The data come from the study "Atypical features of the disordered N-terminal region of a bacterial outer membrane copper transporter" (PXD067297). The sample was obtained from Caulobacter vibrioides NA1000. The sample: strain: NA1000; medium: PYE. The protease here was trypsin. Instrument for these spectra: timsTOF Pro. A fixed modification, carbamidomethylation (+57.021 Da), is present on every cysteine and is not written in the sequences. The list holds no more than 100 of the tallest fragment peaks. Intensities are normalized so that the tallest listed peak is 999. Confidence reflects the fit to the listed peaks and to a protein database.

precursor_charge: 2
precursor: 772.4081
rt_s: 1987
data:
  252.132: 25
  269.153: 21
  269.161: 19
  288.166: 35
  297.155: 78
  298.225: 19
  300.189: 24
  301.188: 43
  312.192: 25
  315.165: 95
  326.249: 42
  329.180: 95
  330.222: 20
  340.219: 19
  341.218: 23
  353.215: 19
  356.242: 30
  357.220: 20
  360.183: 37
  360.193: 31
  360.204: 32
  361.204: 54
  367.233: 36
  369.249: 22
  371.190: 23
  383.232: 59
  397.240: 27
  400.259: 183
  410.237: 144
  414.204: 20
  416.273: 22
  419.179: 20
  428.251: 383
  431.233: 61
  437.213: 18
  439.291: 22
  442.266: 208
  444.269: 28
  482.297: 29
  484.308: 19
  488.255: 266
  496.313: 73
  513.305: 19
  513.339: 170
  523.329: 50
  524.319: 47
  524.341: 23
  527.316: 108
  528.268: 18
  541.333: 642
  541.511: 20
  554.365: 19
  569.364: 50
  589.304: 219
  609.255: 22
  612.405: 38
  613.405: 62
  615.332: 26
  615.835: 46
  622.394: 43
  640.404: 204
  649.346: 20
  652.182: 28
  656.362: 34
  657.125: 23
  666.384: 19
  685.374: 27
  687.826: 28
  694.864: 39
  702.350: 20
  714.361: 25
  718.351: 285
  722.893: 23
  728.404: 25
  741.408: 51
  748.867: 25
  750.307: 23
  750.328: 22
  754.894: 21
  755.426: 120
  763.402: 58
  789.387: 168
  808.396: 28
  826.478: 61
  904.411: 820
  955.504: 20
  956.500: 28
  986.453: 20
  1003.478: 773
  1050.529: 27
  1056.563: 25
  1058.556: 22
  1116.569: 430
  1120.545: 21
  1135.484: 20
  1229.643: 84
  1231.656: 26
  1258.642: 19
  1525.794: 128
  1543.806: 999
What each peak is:
| m/z | ion |
|---|---|
| 360.204 | y3 +ANR |
| 431.233 | y4 +A |
| 488.255 | y5 +G |
| 589.304 | y6 +T |
| 718.351 | y7 +E |
| 789.387 | y8 +A |
| 904.411 | y9 +D |
| 1003.478 | y10 +V |
| 1116.569 | y11 +L |
| 1229.643 | y12 +L |
| 615.332 | y12²⁺ |
| 315.165 | b4 |
| 428.251 | b5 +L |
| 541.333 | b6 +L |
| 640.404 | b7 +V |
| 755.426 | b8 +D |
| 826.478 | b9 +A |
| 955.504 | b10 +E |
| 1056.563 | b11 +T |
| 414.204 | y4-NH3 |
| 986.453 | y10-NH3 |
| 714.361 | y15-NH3²⁺ |
| 297.155 | b4-H2O |
| 410.237 | b5-H2O |
| 523.329 | b6-H2O |
| 622.394 | b7-H2O |
| 513.339 | a6 |
| 612.405 | a7 |
| 763.402 | prec-H2O²⁺ |
| 1543.806 | prec |
| 329.180 | int(GSAL) |
Interpretation: VGSALLVDAETGAANR [0.99]
PTMs: none; Precursor error: +0.9 ppm; Bonds covered: 10 of 15; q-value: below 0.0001; Protein match: Glutamate 5-kinase (proB, B8GYI6); Taxon: Caulobacter vibrioides; Measured neutral mass: 1542.802 Da; Order not shown by the fragments: V1-A4, A14-R16